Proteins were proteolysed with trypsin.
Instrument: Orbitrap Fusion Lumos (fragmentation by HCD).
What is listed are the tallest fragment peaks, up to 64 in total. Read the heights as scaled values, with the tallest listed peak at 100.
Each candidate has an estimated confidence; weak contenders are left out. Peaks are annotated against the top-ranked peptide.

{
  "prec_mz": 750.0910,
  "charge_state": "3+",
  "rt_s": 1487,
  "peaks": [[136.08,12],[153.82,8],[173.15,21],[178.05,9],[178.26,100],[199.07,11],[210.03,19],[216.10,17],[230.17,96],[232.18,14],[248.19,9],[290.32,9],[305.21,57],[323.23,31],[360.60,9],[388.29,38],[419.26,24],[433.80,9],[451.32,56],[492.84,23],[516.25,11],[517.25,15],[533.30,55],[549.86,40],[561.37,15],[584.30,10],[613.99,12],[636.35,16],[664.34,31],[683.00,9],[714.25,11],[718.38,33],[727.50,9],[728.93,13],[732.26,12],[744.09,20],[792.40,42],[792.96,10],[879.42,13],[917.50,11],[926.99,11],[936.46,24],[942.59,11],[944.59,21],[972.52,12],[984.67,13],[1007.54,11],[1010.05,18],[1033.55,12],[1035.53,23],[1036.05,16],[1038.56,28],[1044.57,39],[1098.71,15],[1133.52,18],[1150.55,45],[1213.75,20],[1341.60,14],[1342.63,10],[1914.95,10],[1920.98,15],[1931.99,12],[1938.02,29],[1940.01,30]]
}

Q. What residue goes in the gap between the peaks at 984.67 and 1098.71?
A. Subtraction gives 114.04, which matches the residue mass of asparagine (N) (114.04).

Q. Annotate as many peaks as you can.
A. y1+ +K[TMTpro] (451.32), y3+ +TK[TMTpro] (984.67), y3++ (492.84), y4+ +N (1098.71), y4++ (549.86), y5+ +N[Deamidated] (1213.75), y8++ +SGV (728.93), y9++ +Q (792.96), b1+ +[TMTpro]-N (419.26), b2+ +N (533.30), b3+ +M (664.34), b4+ +Q (792.40), b6+ +SG (936.46), b8+ +VN[Deamidated] (1150.55), y2-NH3++ (433.80), b8-NH3+ (1133.52), a3+ (636.35), p-H2O+++ (744.09), tag ion (305.21)

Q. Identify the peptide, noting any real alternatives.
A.
  [TMTpro]-NNMQSGVN[Deamidated]NTK[TMTpro]K[TMTpro] (confidence 99%)

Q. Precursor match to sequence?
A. Error +2.2 ppm vs. calculated m/z 750.0894.

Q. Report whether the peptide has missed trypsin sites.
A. Yes: after K11 (1 in all).